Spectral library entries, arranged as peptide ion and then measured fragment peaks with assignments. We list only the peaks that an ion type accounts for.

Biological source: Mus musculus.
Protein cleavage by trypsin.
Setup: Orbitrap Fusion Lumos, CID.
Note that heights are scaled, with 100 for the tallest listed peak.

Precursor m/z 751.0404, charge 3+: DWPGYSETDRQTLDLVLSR
262.152; 1% "y2+"
274.120; 4% "a2+"
284.104; 4% "b2-H2O+"
302.115; 9% "b2+"
375.237; 2% "y3+"
474.305; 3% "y4+"
587.389; 2% "y5+"
619.253; 2% "b5+"
650.672; 100% "y17+++"
702.417; 7% "y6+"
712.698; 1% "y18+++"
718.810; 2% "b12++"
766.347; 2% "b13-H2O++"
773.419; 1% "y13++"
775.352; 5% "b13++"
815.501; 2% "y7+"
816.934; 7% "y14++"
832.866; 2% "b14++"
889.408; 3% "b15++"
898.465; 2% "y15++"
898.963; 2% "y15++ 13C"
926.977; 6% "y16++"
938.942; 4% "b16++"
939.446; 5% "b16++ 13C"
966.497; 4% "y17-H2O++"
975.503; 100% "y17++"
995.484; 4% "b17++"
1039.002; 1% "b18++"
Assignment confidence: confident

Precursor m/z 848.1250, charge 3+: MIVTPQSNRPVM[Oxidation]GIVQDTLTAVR
344.202; 4% "b3+"
427.239; 2% "b4-H2O+"
445.250; 9% "b4+"
446.275; 3% "y4+"
559.359; 3% "y5+"
660.408; 4% "y6+"
714.365; 2% "b13++"
733.727; 9% "y20+++"
758.417; 6% "y14++"
761.902; 1% "b14-H2O++"
762.401; 2% "b14-H2O++ 13C"
766.750; 6% "y21+++"
767.084; 10% "y21+++ 13C"
770.906; 11% "b14++"
775.435; 8% "y7+"
811.934; 1% "b15-NH3++"
820.440; 6% "b15++"
836.470; 1% "y15++"
836.969; 2% "y15++ 13C"
875.467; 2% "b16-H2O++"
884.470; 4% "b16++"
893.488; 2% "y16++"
903.494; 16% "y8+"
937.006; 5% "y17++"
941.976; 3% "b17++"
992.513; 2% "b18++"
1001.036; 2% "y18++"
1001.537; 3% "y18++ 13C"
1002.562; 21% "y9+"
1027.539; 4% "b9+"
1040.553; 4% "y19-H2O++"
1049.048; 3% "b19++"
1049.562; 100% "y19++"
1099.573; 2% "b20++"
1100.086; 46% "y20++"
1140.615; 2% "y21-H2O++"
1149.621; 34% "y21++"
1172.670; 2% "y11+"
1184.624; 3% "b22++"
Assignment confidence: confident

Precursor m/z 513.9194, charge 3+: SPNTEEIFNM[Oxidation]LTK
248.161; 15% "y2+"
311.666; 10% "y5++"
361.246; 8% "y3+"
385.201; 85% "y6++"
441.742; 18% "y7++"
507.913; 11% "precursor-H2O+++"
508.283; 9% "y4+"
622.325; 74% "y5+"
658.270; 100% "b6+"
752.363; 5% "y6-NH3+"
753.347; 9% "b7-H2O+"
769.394; 92% "y6+"
771.355; 94% "b7+"
918.422; 9% "b8+"
Assignment confidence: confident